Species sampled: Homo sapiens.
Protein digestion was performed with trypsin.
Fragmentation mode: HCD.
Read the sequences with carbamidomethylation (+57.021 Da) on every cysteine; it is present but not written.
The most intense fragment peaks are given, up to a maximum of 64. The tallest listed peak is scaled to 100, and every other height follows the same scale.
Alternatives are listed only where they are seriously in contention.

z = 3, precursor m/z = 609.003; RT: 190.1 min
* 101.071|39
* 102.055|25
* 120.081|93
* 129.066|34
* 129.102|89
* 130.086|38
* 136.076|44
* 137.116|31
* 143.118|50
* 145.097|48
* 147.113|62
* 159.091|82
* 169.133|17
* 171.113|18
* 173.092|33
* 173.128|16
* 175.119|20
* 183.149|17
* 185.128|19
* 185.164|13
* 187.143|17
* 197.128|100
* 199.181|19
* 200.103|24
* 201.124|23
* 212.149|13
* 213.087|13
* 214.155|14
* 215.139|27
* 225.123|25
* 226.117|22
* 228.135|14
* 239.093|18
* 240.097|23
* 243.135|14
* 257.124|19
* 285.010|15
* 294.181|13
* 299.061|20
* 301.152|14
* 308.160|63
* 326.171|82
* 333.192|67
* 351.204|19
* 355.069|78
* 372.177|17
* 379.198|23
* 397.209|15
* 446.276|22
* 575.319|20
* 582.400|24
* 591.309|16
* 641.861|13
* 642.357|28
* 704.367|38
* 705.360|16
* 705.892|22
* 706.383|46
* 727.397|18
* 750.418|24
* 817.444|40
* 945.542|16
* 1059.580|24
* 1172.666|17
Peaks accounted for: 147.113 [y1], 333.192 [y2], 446.276 [y3], 575.319 [y4], 704.367 [y5], 817.444 [y6], 945.542 [y7], 1059.580 [y8], 1172.666 [y9], 750.418 [y12^2+], 225.123 [b2], 326.171 [b3], 397.209 [b4], 129.102 [y1-H2O], 130.086 [y1-NH3], 641.861 [y10-H2O^2+], 642.357 [y10-NH3^2+], 705.892 [y11-H2O^2+], 706.383 [y11-NH3^2+], 308.160 [b3-H2O], 379.198 [b4-H2O], 197.128 [a2], 145.097 [int(TA-CO)], 173.092 [int(TA)], 187.143 [int(IT-CO)], 200.103 [int(AQ)], 215.139 [int(IT)], 228.135 [int(IN)], 243.135 [int(LE)], 257.124 [int(QQ)], 301.152 [int(TAQ)], 372.177 [int(LEE)], 101.071 [imm Q], 102.055 [imm E], 159.091 [imm W]
Peptide candidates:
  (pyro)-QITAQQINKLEELWK (prob. 0.99)
Modifications: cyclisation to pyroglutamate on the N-terminus; Matched intensity: 63%; Protein match: Regulator of nonsense transcripts 1 (UPF1, Q92900); Order not fixed by the main ion series: Q1-I2